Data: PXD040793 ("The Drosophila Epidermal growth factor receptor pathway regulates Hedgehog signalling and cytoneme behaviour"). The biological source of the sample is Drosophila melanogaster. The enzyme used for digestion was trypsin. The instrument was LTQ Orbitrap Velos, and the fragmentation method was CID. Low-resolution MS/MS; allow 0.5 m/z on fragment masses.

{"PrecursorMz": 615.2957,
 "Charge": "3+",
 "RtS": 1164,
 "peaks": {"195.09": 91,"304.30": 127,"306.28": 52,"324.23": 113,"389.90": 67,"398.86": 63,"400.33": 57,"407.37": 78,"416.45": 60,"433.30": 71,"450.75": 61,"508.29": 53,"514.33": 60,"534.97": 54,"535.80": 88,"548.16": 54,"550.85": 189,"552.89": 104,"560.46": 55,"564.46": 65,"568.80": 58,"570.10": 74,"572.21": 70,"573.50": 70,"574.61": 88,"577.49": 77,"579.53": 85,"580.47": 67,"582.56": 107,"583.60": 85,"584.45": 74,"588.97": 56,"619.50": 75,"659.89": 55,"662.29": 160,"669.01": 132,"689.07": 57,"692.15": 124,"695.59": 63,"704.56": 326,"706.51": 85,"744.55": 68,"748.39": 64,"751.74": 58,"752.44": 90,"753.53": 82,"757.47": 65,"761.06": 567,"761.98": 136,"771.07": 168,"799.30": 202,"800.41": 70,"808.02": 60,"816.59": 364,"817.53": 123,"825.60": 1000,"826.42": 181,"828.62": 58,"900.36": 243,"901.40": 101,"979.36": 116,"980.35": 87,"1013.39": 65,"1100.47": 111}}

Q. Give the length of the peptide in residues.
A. 16 residues.

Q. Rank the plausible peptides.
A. GHEIAVHSITHNDEER
Certainty: 0.99
Alternatives: nothing close

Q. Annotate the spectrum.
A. 195.09 b2 | 304.30 b6++ or y2 | 324.23 b3 | 400.33 y6++ | 416.45 b8++ | 433.30 y3 | 450.75 y7++ | 508.29 b5 | 548.16 y4 | 550.85 y9++ or y14+++ | 619.50 y10++ | 662.29 y5 | 669.01 y11++ | 704.56 y12++ | 706.51 b13++ | 761.06 y13++ | 771.07 b14++ | 799.30 y6 | 800.41 y6 M+1 | 816.59 y14-H2O++ | 825.60 y14++ | 900.36 y7 | 901.40 y7 M+1 | 1013.39 y8 | 1100.47 y9

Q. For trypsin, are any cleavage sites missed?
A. None were missed.

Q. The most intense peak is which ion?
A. m/z: 825.60 | Ion: y14++ | Description: the last 14 residues (EIAVHSITHNDEER), charge 2+

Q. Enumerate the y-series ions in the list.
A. y3, y4, y5, y6, y7, y8, y9, y10, y11, y12, y13 and y14.

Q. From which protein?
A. RE22242p (serp, Q86P23), residues 257 to 272.